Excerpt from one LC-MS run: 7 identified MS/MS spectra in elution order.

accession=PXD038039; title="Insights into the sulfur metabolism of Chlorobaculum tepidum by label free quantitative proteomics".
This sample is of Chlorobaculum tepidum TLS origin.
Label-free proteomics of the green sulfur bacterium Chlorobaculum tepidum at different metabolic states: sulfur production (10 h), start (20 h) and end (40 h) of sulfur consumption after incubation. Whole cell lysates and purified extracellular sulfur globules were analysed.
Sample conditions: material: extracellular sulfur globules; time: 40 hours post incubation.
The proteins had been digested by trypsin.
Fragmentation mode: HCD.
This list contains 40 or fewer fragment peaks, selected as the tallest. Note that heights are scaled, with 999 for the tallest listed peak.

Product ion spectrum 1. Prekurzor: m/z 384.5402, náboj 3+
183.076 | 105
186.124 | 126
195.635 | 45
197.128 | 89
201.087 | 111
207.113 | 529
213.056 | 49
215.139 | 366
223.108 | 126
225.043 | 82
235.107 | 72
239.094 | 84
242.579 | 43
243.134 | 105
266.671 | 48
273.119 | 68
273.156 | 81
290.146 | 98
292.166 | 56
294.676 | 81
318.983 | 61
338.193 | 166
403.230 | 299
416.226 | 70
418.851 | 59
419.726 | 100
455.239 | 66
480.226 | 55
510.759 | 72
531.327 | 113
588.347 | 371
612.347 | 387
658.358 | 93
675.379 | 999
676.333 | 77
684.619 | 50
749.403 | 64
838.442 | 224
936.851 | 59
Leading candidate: LEAYSGKLDR 0.99
Precursor error: +0.5 ppm | Bond coverage: 7 of 9 | Organism: Chlorobaculum tepidum
Marked peaks: y6 (675.379), int(AY-CO) (207.113), y5 (588.347), a2 (215.139), y3 (403.230), y7 (838.442), y6^2 (338.193), int(GK) (186.124), y4 (531.327), int(EA) (201.087), b2 (243.134), int(EA-H2O) (183.076), y7^2 (419.726), y2 (290.146), y6-NH3 (658.358), y5^2 (294.676), int(SGK) (273.156), y9-H2O^2 (510.759), int(AY) (235.107), y2-NH3 (273.119), y8^2 (455.239)

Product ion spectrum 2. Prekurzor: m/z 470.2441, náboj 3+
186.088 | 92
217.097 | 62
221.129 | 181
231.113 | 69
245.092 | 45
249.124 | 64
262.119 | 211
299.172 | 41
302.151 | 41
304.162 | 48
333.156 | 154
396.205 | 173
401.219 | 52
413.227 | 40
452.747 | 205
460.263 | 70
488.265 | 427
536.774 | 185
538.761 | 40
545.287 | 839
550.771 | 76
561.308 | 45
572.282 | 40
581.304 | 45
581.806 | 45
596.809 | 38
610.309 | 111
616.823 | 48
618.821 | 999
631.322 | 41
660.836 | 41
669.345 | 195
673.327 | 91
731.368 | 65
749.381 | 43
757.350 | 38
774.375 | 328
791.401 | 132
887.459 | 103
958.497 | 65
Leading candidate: ATFNAITTERER 0.99
Precursor error: -0.1 ppm | Bond coverage: 8 of 11 | Organism: Chlorobaculum tepidum
Marked peaks: y10^2 (618.821), y9^2 (545.287), y8^2 (488.265), y6-NH3 (774.375), int(FN) (262.119), y7^2 (452.747), y11^2 (669.345), y9-NH3^2 (536.774), int(TF-CO) (221.129), y6^2 (396.205), int(FNA) (333.156), y6 (791.401), y10-NH3^2 (610.309), y7-NH3 (887.459), int(NA) (186.088), y5-NH3 (673.327), y3 (460.263), int(TF-H2O) (231.113), y8-NH3 (958.497), int(TF) (249.124), y2 (304.162), y11-NH3^2 (660.836), b3-H2O (302.151), int(NAI) (299.172), y4-NH3 (572.282)

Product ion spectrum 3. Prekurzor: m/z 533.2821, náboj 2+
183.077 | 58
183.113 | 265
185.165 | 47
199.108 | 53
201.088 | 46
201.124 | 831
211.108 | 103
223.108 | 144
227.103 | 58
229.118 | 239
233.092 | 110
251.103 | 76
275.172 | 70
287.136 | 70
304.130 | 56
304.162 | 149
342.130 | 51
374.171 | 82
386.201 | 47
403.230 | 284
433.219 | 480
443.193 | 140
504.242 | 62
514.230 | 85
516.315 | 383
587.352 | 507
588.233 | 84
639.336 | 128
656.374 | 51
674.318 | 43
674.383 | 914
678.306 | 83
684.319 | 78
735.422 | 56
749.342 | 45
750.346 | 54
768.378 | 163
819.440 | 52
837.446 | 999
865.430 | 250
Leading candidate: EVYSALVER 0.99
Precursor error: -0.5 ppm | Bond coverage: 6 of 8 | Organism: Chlorobaculum tepidum
Marked peaks: y7 (837.446), y6 (674.383), a2 (201.124), y5 (587.352), y4 (516.315), y3 (403.230), b2 (229.118), y2 (304.162), int(YS-CO) (223.108), int(YS-H2O) (233.092), b2-H2O (211.108), b3-H2O (374.171), int(YS) (251.103), y2-NH3 (287.136), y7-H2O (819.440), y6-H2O (656.374), y3-NH3 (386.201)

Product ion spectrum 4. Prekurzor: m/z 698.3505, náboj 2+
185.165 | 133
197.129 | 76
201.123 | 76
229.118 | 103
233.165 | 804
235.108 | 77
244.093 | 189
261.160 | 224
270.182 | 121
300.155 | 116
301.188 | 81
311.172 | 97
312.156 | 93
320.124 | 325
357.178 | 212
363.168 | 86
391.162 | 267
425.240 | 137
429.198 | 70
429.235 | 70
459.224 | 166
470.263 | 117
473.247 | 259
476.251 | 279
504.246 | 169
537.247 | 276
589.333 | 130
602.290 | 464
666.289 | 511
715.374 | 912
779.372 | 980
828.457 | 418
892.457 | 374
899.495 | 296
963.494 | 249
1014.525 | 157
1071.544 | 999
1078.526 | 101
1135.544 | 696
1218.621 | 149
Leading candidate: LFGDAIIESM[+15.9949]QR 0.99
Precursor error: +0.0 ppm | Bond coverage: 7 of 11 | Organism: Chlorobaculum tepidum
Marked peaks: y10-CH4SO (1071.544), y6 (779.372), y6-CH4SO (715.374), a2 (233.165), y10 (1135.544), y5 (666.289), y5-CH4SO (602.290), y7-CH4SO (828.457), y7 (892.457), int(FGD) (320.124), y8-CH4SO (899.495), a5 (476.251), y4 (537.247), int(FGDA) (391.162), y8-H2O^2 (473.247), y8 (963.494), b2 (261.160), int(GDAI) (357.178), int(GDA) (244.093), b5 (504.246), y9-CH4SO (1014.525), y11-CH4SO (1218.621), int(DAI) (300.155), y9 (1078.526)

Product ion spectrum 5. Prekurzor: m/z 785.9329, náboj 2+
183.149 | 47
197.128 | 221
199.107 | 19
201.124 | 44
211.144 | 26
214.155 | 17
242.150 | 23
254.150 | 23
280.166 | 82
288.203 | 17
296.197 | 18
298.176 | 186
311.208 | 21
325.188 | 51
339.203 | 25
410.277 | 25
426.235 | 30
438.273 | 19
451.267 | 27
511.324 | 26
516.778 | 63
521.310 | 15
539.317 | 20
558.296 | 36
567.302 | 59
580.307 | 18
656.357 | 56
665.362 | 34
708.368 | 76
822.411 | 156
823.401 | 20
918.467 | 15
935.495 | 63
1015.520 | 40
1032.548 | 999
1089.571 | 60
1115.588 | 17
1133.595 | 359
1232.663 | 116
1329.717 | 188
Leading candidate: AGLPVTPINGAEYLR 0.99
Precursor error: -0.2 ppm | Bond coverage: 10 of 14 | Organism: Chlorobaculum tepidum
Marked peaks: y9 (1032.548), y10 (1133.595), int(PV) (197.128), y12 (1329.717), int(PVT) (298.176), y7 (822.411), y11 (1232.663), int(PVT-H2O) (280.166), y6 (708.368), y9^2 (516.778), y8 (935.495), y10^2 (567.302), y12-H2O^2 (656.357), int(PIN) (325.188), int(LP-CO) (183.149), int(VT) (201.124), y9-NH3 (1015.520), y10-H2O^2 (558.296), y12^2 (665.362), int(TPIN) (426.235), y3 (451.267), a6 (511.324), int(LP) (211.144), b4 (339.203), a5 (410.277), b3 (242.150), a4 (311.208), b6 (539.317), int(TP) (199.107), b5 (438.273), y4 (580.307), y10-H2O (1115.588), y2 (288.203), a3 (214.155), y8-NH3 (918.467), b6-H2O (521.310)

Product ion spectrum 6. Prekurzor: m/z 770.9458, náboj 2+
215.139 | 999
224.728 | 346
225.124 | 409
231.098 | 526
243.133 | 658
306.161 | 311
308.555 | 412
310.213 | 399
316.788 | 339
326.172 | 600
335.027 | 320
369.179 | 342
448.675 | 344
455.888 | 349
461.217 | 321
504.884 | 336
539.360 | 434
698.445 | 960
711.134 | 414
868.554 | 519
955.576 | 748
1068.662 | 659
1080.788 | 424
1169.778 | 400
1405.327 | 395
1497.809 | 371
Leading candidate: EITEISGLPLVIEK 0.90
Precursor error: +0.7 ppm | Bond coverage: 5 of 13 | Organism: Chlorobaculum tepidum
Marked peaks: a2 (215.139), y6 (698.445), y9 (955.576), y10 (1068.662), b2 (243.133), b3-H2O (326.172), int(TE) (231.098), y8 (868.554), b2-H2O (225.124), int(PLV) (310.213)

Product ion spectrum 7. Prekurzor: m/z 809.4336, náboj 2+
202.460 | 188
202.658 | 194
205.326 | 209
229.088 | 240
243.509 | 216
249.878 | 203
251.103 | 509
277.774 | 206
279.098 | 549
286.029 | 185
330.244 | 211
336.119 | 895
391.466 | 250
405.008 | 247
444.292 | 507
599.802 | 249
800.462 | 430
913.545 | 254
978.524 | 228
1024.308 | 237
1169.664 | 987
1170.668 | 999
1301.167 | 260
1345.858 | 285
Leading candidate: DYGIGAQILQDLGVR 0.90
Precursor error: +0.3 ppm | Bond coverage: 6 of 14 | Organism: Chlorobaculum tepidum
Marked peaks: y11 M+1 (1170.668), y11 (1169.664), b3 (336.119), b2 (279.098), a2 (251.103), y4 (444.292), y7 (800.462), y8 (913.545)